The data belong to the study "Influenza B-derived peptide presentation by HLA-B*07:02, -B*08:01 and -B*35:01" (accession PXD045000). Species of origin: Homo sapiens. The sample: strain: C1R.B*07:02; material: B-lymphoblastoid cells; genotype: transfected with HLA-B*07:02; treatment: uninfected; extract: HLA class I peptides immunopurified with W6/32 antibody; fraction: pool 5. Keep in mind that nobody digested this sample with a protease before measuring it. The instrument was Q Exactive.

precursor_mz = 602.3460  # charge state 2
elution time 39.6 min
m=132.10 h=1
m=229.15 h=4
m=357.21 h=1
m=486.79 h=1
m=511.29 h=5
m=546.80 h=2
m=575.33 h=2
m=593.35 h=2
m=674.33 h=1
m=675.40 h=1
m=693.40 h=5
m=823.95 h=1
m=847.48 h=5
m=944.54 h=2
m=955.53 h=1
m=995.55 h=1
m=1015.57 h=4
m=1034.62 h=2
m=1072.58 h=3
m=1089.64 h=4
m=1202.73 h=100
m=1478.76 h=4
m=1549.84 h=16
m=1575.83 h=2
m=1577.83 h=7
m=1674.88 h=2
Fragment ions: 132.10 y1 +L | 357.21 y4 +PAG | 511.29 y6 +PG | 693.40 b7 | 847.48 b9 +PG | 944.54 b10 +P | 1015.57 b11 +A | 1072.58 b12 +G | 575.33 b6-NH3
Top candidate: LPRPAGTPGPAGL, high, 90%
Chemical formula: C54H90N16O15
Theoretical neutral mass: 1202.6772 Da
Explained intensity: 16%
Bond coverage: 5 of 12
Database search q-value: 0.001
Protein: snRNA-activating protein complex subunit 4 (SNAPC4, Q5SXM2)
Protein positions: 1096-1108
Taxon: Homo sapiens
Measured neutral mass: 1202.677 Da